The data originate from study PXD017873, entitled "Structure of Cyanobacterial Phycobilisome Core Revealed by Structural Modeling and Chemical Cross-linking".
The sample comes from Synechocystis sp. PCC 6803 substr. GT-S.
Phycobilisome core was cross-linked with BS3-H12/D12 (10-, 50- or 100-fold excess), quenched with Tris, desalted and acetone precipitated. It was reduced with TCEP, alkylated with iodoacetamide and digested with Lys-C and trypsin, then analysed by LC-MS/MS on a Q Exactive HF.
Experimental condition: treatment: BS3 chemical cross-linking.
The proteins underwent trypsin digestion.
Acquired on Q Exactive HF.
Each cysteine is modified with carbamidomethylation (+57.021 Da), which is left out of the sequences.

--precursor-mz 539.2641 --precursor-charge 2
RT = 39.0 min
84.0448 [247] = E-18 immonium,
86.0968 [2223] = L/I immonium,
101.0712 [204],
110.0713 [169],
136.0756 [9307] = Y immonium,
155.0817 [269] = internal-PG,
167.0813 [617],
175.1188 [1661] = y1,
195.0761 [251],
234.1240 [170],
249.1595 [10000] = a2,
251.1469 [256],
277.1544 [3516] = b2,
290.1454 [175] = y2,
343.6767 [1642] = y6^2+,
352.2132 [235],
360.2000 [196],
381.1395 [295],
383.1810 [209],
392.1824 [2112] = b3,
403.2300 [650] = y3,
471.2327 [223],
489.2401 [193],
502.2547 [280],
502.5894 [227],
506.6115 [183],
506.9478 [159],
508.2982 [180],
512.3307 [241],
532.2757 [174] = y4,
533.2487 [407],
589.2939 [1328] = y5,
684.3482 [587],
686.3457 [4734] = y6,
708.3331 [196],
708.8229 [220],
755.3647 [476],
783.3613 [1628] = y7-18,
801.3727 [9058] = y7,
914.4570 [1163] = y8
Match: YLS[Formyl]PGELDR
Confidence in the match: probable
Other possibilities: none close
Calculated mass: 1076.5138 Da; Error: -0.2 ppm; Explained intensity: 89%; Bond coverage: 8 of 8; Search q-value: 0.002; Neutral mass: 1076.514 Da; Stretches of unproven order: none